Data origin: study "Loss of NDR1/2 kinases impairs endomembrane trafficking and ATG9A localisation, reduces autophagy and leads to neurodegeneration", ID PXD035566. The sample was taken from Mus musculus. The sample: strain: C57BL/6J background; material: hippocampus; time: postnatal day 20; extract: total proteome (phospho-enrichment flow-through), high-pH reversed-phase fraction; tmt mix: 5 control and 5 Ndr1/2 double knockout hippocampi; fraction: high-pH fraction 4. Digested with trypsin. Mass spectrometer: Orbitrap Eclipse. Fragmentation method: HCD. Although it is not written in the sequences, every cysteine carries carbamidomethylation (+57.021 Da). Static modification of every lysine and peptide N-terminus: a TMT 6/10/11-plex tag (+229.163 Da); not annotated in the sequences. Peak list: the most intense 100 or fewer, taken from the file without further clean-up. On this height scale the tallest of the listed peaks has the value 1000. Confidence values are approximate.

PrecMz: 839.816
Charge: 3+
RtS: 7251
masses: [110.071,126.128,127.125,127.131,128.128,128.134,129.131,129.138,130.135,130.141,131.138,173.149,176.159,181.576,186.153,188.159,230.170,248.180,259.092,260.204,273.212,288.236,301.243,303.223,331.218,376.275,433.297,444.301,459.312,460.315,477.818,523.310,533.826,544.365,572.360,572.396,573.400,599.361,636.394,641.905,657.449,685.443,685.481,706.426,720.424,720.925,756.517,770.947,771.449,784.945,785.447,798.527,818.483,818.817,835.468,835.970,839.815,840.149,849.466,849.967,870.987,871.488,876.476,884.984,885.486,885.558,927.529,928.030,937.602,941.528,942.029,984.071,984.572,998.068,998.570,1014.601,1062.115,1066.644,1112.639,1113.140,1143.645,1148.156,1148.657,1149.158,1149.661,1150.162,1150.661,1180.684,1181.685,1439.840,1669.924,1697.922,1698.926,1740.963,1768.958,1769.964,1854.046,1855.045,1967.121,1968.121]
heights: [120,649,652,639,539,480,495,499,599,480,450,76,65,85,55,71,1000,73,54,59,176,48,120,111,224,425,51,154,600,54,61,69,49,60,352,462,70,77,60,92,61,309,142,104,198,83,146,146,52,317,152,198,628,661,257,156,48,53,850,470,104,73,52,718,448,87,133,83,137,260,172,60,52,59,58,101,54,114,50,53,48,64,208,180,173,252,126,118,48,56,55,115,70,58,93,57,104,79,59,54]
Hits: {"TLQILRENLEEEAIIM(ox)K": "high"}
PTMs: oxidation on M16; Intensity explained: 82%; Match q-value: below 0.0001; From protein: NADH dehydrogenase [ubiquinone] 1 alpha subcomplex subunit 13 (Ndufa13, Q9ERS2); Species: Mus musculus; Precursor neutral mass: 2516.426 Da; Order not fixed by the main ion series: E7-N8, L9-E10
Peak assignments:
230.170  cleaved tag
849.466  b12++
884.984  b13++
818.817  p-CH4SO+++ M+1
127.125  tag reporter
126.128  tag reporter
127.131  tag reporter
818.483  p-CH4SO+++
459.312  y2-CH4SO
130.135  tag reporter
128.128  tag reporter
129.138  tag reporter
129.131  tag reporter
130.141  tag reporter
128.134  tag reporter
849.967  b12++ M+1
572.396  y3-CH4SO
131.138  tag reporter
885.486  b13++ M+1
376.275  y1
572.360  b3
784.945  b11++
685.443  b4
941.528  b14++
331.218  b1
720.424  b10++
798.527  b5
942.029  b14++ M+1
444.301  b2
785.447  b11++ M+1
756.517  y5-CH4SO
685.481  y4-CH4SO
937.602  b6-NH3
1180.684  b8-NH3
1697.922  b12
1066.644  b7-NH3
303.223  a1
1014.601  y7-CH4SO
1768.958  b13
885.558  y6-CH4SO
720.925  b10++ M+1
599.361  b8++
573.400  y3-CH4SO M+1
1698.926  b12 M+1
523.310  y2
657.449  a4
477.818  b6++
636.394  y3
544.365  a3
998.068  b15++
1740.963  a13
998.570  b15++ M+1
1769.964  b13 M+1
1439.840  b10
1669.924  a12
259.092  int(EE)
460.315  y2-CH4SO M+1
840.149  p+++ M+1
876.476  b13-NH3++
533.826  b7-NH3++
1181.685  b8-NH3 M+1
839.815  p+++
1143.645  y8-CH4SO